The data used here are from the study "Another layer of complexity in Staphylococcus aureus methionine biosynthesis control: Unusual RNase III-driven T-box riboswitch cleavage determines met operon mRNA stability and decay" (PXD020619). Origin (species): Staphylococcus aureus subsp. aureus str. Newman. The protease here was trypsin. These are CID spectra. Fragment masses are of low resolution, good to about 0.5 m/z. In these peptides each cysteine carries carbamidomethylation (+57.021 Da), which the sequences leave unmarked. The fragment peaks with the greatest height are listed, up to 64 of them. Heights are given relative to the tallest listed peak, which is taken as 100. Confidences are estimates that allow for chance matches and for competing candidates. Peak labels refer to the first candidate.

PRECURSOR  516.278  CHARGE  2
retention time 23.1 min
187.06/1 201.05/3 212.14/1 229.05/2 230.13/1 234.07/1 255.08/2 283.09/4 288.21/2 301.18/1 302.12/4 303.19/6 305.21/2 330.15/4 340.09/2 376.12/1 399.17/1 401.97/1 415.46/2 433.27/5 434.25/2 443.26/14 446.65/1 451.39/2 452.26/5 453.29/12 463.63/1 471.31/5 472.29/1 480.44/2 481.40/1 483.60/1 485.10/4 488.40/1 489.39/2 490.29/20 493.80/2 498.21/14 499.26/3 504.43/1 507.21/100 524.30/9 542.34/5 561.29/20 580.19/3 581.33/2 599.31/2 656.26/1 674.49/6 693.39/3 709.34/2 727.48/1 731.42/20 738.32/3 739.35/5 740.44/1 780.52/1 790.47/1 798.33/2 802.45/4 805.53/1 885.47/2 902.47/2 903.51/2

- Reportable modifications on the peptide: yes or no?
  None.

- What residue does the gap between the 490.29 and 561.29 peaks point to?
  Here the gap is 71.00, a match for alanine (A) with its residue mass of 71.04.

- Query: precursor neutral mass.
  First m/z − 1.00728, then × 2: 1030.541 Da.

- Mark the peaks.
  283.09 = b4-H2O | 288.21 = y3-NH3 | 330.15 = a5 | 340.09 = b5-H2O | 433.27 = y5 | 434.25 = y5 13C | 443.26 = a6 or y11-H2O^2 | 452.26 = y11^2 | 453.29 = b6-H2O | 471.31 = b6 | 490.29 = y6 | 507.21 = precursor-H2O^2 | 524.30 = b7-H2O | 542.34 = b7 | 561.29 = y7 | 674.49 = y8 | 731.42 = y9 | 798.33 = b11 | 802.45 = y10 | 903.51 = y11

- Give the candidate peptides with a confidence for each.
  #1 AGTAGLAGGAASK: 0.99

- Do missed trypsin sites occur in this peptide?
  No site was missed.